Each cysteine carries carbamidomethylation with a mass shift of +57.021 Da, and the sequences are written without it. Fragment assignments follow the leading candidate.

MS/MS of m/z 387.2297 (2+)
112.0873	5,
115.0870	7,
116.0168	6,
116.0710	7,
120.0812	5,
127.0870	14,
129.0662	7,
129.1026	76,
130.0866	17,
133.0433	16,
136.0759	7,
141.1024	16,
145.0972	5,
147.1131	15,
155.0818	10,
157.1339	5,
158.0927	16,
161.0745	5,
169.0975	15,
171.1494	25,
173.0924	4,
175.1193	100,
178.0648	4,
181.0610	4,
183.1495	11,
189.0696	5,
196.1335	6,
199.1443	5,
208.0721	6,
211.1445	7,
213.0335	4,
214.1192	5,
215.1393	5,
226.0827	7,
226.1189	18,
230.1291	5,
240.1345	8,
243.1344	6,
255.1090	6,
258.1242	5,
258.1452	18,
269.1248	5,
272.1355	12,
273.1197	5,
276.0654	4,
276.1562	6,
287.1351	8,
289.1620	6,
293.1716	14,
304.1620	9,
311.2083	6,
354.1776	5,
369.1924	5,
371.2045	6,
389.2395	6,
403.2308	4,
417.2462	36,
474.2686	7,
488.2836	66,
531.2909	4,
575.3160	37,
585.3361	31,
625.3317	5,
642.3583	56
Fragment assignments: 175.12 (y1); 403.23 (y3); 474.27 (y4); 575.32 (y5); 199.14 (b2); 158.09 (y1-NH3); 272.14 (y2-H2O); 273.12 (y2-NH3); 171.15 (a2); 112.09 (R-NH3 immonium)
Top hit: VVTALDR
Confidence in the match: secure, 98%
Mods: none
Elemental formula: C33H60N10O11
Precursor mass error: +0.7 ppm
Intensity explained: 25%
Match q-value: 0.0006
From protein: Paxillin (Pxn, Q8VI36)
Position in protein: 428-434
Observed mass: 772.445 Da
Residues whose order the peaks leave open: L5-D6

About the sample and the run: Sample: Mus musculus. Experimental condition: strain: C57BL/6J; material: isolated lung alveolar type 2 cells; genotype: Sftpc I73T knock-in (I73T/CreERT). The proteins underwent trypsin digestion. Instrument: Q Exactive HF (fragmentation by HCD).